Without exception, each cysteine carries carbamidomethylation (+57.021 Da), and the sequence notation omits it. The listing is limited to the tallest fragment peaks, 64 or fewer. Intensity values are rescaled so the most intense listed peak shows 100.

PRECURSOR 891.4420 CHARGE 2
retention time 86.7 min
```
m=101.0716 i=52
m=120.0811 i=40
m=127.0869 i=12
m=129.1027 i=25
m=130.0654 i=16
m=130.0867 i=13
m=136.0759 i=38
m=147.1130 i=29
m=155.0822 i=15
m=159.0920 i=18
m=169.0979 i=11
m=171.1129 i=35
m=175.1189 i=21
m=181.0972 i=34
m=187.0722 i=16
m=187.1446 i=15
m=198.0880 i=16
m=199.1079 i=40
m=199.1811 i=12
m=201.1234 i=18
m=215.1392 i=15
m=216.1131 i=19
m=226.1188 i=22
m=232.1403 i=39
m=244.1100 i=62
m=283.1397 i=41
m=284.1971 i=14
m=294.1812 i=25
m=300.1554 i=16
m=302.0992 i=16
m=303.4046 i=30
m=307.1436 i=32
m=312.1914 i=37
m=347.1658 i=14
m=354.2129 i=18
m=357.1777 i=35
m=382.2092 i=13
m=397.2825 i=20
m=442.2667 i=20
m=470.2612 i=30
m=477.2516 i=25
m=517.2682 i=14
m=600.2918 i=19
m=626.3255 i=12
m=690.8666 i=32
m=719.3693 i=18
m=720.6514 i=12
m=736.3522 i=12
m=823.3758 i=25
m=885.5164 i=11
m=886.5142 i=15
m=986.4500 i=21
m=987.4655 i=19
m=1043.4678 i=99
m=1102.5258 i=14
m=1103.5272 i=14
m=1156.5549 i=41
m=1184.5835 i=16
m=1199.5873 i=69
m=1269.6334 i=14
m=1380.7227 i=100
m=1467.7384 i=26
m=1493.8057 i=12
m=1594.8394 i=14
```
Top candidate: GWAPTLIGYSMQGLCK 99%
PTMs: only the fixed ones; Cleavages seen: 11 of 15; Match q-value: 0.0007; Species: Mus musculus; Neutral mass: 1780.869 Da; Order not fixed by the main ion series: G1-W2, P4-T5, M11-Q12, G13-L14
Identified fragments: 147.1130 [y1]; 307.1436 [y2]; 477.2516 [y4]; 736.3522 [y6]; 823.3758 [y7]; 986.4500 [y8]; 1043.4678 [y9]; 1156.5549 [y10]; 1269.6334 [y11]; 1467.7384 [y13]; 244.1100 [b2]; 626.3255 [b6]; 129.1027 [y1-H2O]; 130.0867 [y1-NH3]; 216.1131 [a2]; 284.1971 [LIG internal]; 294.1812 [PTL-H2O internal]; 312.1914 [PTL internal]; 101.0716 [imm. Q]; 136.0759 [imm. Y]; 159.0920 [imm. W]

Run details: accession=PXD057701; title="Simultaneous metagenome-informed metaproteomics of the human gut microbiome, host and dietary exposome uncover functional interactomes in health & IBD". Species in the dataset: Homo sapiens and Mus musculus. Digest: trypsin. These are HCD spectra.